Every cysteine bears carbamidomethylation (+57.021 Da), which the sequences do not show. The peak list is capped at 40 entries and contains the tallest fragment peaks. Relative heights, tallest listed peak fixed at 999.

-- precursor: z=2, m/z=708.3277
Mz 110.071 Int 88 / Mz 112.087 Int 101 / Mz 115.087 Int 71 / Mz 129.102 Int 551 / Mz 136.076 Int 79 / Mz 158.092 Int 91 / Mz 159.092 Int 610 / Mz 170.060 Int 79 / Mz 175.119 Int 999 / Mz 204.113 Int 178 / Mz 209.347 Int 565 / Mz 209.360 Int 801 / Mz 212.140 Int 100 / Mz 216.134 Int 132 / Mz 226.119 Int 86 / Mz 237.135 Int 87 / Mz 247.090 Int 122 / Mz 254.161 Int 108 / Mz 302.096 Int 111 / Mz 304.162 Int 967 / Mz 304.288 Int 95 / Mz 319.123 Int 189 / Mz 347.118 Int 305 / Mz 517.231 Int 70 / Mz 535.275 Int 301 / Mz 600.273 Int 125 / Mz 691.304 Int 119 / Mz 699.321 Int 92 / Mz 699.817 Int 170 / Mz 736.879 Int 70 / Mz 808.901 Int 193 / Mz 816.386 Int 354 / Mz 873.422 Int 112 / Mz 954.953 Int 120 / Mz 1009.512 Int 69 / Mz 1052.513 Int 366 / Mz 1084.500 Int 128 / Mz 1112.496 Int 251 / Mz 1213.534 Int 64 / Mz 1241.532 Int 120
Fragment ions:
175.119	y1
304.162	y2
159.092	imm W
1052.513	y9-NH3
816.386	y7
347.118	b2
535.275	y9²⁺
1112.496	b9
319.123	a2
699.817	precursor-NH3²⁺
1084.500	a9
600.273	b4
1241.532	b10
254.161	internal PR
112.087	imm R-NH3
699.321	precursor-H2O²⁺
158.092	y1-NH3
226.119	internal PQ
Best match: WCPRPQSAEER
Confidence: 0.90
Other possibilities: none in contention
Molecular formula: C59H90N20O19S; Calculated mass: 1414.6412 Da; Mass error: -0.2 ppm; Explained intensity: 58%; Bond coverage: 4 of 10; Precursor neutral mass: 1414.641 Da; Order not shown by the fragments: W1-C2, P3-R4, P5-E9

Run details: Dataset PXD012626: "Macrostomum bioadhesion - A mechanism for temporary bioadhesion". Sample: Macrostomum lignano. Sample details: strain: DV1. Cleaved with trypsin. Instrument used: Q Exactive. Fragmentation used: HCD.